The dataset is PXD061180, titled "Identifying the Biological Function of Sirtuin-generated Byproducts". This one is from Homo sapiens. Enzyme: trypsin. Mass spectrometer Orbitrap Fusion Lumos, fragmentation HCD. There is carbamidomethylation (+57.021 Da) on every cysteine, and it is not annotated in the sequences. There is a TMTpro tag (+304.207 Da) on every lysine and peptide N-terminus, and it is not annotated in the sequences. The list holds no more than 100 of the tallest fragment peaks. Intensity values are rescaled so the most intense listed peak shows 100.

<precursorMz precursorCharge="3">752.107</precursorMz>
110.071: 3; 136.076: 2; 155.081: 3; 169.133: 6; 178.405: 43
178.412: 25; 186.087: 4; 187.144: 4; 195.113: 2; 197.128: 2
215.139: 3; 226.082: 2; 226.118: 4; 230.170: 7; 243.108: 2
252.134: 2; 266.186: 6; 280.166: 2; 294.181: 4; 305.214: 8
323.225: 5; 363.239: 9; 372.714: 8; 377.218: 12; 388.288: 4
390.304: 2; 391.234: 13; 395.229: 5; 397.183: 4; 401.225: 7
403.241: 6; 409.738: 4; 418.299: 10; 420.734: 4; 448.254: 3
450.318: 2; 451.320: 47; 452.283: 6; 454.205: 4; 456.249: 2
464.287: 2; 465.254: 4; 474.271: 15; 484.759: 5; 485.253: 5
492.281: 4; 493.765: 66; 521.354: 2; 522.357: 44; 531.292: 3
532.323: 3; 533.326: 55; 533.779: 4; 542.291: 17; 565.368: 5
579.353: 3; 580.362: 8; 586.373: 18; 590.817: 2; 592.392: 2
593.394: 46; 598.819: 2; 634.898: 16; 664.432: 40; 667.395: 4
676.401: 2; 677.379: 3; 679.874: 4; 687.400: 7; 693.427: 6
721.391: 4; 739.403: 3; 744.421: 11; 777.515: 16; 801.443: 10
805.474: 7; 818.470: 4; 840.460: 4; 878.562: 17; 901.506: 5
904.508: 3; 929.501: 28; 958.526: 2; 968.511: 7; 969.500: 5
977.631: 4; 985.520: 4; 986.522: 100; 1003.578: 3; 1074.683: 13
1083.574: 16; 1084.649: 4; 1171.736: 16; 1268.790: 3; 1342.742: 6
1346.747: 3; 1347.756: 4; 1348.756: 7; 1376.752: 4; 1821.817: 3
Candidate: LDPGGGQGPPPVTLAAAK
Confidence: 99%
Modifications: only the fixed ones
Chemical formula: C89[13C]14H170N22[15N]4O29
Monoisotopic mass: 2253.2978 Da
Matched intensity: 62%
Bonds covered: 16 of 17
Organism: Homo sapiens
Neutral mass: 2253.299 Da
Peptide ends: one end was not made by the enzyme
Annotated peaks:
b8+	986.522
b2+	533.326
y1+	451.320
y3+	593.394
y2+	522.357
y4+	664.432
b7+	929.501
y9++	586.373
y6+	878.562
y5+	777.515
y10++	634.898
y9+	1171.736
b9+	1083.574
y8+	1074.683
int PPPV	391.234
b5+	744.421
b6+	801.443
b1+	418.299
intact tag	305.214
b4+	687.400
a12+	1348.756
b8-H2O+	968.511
int PV-CO	169.133
b8-NH3+	969.500
a7+	901.506
int PPVT	395.229
int PPV	294.181
int PGGGQ	397.183
int GQ	186.087
int PGGGQG	454.205
int PPPVT	492.281
y7+	977.631
int TL-CO	187.144
b12+	1376.752
int TL	215.139
int PPVTLA	579.353
int PG	155.081
y10+	1268.790
int GGQ	243.108
a1+	390.304
int GPP	252.134
int PP	195.113
a8+	958.526
int PV	197.128